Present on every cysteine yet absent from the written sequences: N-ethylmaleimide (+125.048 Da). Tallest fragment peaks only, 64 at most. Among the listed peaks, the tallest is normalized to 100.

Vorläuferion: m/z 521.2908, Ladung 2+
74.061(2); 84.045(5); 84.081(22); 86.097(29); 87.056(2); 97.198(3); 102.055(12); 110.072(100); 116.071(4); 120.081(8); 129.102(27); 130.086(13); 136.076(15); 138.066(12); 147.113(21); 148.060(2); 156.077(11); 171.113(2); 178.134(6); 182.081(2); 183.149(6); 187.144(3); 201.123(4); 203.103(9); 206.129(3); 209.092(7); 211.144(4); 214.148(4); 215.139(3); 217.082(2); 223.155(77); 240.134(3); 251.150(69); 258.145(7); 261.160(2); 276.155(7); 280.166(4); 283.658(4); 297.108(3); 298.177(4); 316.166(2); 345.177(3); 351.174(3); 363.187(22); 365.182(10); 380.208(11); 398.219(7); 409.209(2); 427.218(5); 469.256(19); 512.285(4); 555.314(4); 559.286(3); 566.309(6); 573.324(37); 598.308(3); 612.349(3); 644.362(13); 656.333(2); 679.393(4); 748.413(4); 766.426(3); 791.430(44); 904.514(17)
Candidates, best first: {"HLFAPISEK": "firm"}
PTMs: none; Calculated monoisotopic mass: 1040.5655 Da; Explained intensity: 84%; Cleavages seen: 8 of 8; Protein: Vitellogenin-6 (vit-6, P18948); Cleavage: one end was not made by the enzyme
Fragment matches:
E-H2O immonium	84.045
K-NH3 immonium	84.081
L/I immonium	86.097
E immonium	102.055
H immonium	110.072
F immonium	120.081
y1-H2O	129.102
y1-NH3	130.086
y1	147.113
int PI-CO	183.149
int IS	201.123
int PI	211.144
int SE	217.082
a2	223.155
b2	251.150
y2-H2O	258.145
int LF	261.160
y2	276.155
int PIS-H2O	280.166
b5^2+	283.658
int PIS	298.177
int FAP	316.166
y3-H2O	345.177
y3	363.187
b3-H2O	380.208
b3	398.219
int PISE	427.218
b4	469.256
precursor-H2O^2+	512.285
y5-H2O	555.314
b5	566.309
y5	573.324
y6	644.362
b6	679.393
b7-H2O	748.413
b7	766.426
y7	791.430
y8	904.514

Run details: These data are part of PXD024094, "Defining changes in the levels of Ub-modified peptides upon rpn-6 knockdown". The sample derives from Caenorhabditis elegans. Study of how proteasome loss changes ubiquitinated peptides in young adult Caenorhabditis elegans. Day-5 adult worms were fed control vector RNAi or rpn-6 RNAi, and diGly-modified peptides were enriched and quantified label-free. Sample details: material: whole worms; genotype: wild type; time: day 5 of adulthood; extract: diGly (K-ε-GG) peptide enrichment; treatment: vector RNAi (control). The digest was prepared with trypsin. These are HCD spectra acquired on Q Exactive HF.